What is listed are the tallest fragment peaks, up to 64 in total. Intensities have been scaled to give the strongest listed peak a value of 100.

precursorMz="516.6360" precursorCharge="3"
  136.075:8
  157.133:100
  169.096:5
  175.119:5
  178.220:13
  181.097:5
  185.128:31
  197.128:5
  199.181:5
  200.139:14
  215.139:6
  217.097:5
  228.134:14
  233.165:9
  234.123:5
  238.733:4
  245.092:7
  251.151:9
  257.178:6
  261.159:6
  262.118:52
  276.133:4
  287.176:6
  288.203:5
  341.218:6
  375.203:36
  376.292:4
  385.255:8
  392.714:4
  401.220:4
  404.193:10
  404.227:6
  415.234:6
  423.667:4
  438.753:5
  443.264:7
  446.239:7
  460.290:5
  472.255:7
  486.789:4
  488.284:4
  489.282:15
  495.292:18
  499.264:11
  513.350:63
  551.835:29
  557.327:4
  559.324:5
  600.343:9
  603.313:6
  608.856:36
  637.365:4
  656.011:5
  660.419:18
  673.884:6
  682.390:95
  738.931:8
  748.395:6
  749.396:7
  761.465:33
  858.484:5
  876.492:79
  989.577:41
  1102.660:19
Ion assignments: y4 = 513.350, y4++ = 257.178, y5 +F = 660.419, y6 +T = 761.465, y7 +D = 876.492, y7++ = 438.753, y8 +I = 989.577, y8++ = 495.292, y9 +L = 1102.660, y9++ = 551.835, y10++ +N = 608.856, y11++ +F = 682.390, y12++ +L = 738.931, b2 +AL = 185.128, b4 +FN = 446.239, b5 +L = 559.324, y3-NH3++ = 200.139, y7-H2O = 858.484, y10-NH3++ = 600.343, a2 = 157.133, int(NL) = 228.134, int(LF-CO) = 233.165, int(FN-CO) = 234.123, int(LF) = 261.159, int(FN) = 262.118, int(NLI) = 341.218, int(LFN) = 375.203, int(LFNL) = 488.284
Putative IDs:
1. ALFNLIDTFPLRK (prob. 99%)
Mods: none
Precursor mass error: -0.6 ppm
Bond coverage: 9 of 12
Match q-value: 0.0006
Specificity: one end was not made by the enzyme
Residues the ladder does not order: P10-K13

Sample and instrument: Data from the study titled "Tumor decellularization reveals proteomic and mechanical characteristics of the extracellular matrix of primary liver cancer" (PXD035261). Taxonomy: Homo sapiens. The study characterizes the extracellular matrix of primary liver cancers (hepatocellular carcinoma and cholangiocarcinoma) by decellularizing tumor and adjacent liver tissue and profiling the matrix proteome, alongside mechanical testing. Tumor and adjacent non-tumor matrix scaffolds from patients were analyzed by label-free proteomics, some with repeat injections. The digesting enzyme was trypsin. Fragmentation was carried out by HCD, with Orbitrap Fusion Lumos as the instrument.